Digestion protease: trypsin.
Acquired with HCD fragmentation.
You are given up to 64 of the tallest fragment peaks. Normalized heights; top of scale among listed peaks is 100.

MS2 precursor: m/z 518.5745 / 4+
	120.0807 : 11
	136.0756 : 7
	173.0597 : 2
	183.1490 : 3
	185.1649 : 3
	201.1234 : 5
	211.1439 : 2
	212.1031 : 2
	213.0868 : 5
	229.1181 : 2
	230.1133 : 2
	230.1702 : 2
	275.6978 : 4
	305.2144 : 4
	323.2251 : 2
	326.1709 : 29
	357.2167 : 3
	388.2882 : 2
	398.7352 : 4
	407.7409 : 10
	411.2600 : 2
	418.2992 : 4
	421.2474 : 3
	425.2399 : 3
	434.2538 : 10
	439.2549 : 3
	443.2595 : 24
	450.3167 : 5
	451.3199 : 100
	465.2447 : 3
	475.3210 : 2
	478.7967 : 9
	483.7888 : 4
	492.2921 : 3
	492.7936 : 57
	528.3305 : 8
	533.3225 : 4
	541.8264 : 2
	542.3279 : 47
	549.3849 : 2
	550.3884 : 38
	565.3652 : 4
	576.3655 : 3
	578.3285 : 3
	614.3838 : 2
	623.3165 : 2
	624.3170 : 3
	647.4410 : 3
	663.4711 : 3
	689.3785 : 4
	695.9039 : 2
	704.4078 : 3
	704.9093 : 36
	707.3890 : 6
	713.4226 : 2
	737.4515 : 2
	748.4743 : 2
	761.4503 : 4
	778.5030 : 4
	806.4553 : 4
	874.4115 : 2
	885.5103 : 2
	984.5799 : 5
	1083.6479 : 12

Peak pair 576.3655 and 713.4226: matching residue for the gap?
Gap: 137.0571 | Match: histidine (H) | Residue mass: 137.0589

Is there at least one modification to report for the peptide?
Yes. To report: a TMTpro tag on the N-terminus and a TMTpro tag on K14.

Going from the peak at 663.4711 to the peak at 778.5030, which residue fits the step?
The interval measures 115.0319 and matches aspartate (D), residue mass 115.0269.

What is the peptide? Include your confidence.
(tmtpro)-GLTHTAVVPLDLVK(tmtpro)
Certainty: confident, 99%

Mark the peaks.
m/z 451.3199: y1
m/z 550.3884: y2
m/z 275.6978: y2^2+
m/z 663.4711: y3
m/z 778.5030: y4
m/z 475.3210: b2
m/z 576.3655: b3
m/z 713.4226: b4
m/z 357.2167: b4^2+
m/z 407.7409: b5^2+
m/z 885.5103: b6
m/z 443.2595: b6^2+
m/z 984.5799: b7
m/z 492.7936: b7^2+
m/z 1083.6479: b8
m/z 542.3279: b8^2+
m/z 704.9093: b11^2+
m/z 761.4503: b12^2+
m/z 398.7352: b5-18^2+
m/z 434.2538: b6-18^2+
m/z 483.7888: b7-18^2+
m/z 533.3225: b8-18^2+
m/z 695.9039: b11-18^2+
m/z 183.1490: int PL-28
m/z 201.1234: int LD-28
m/z 211.1439: int PL
m/z 229.1181: int LD
m/z 326.1709: int PLD
m/z 425.2399: int VPLD
m/z 439.2549: int PLDL
m/z 305.2144: tag ion

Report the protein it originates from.
Solute carrier family 25 member 3 (Slc25a3, Q8VEM8), residues 72 to 85.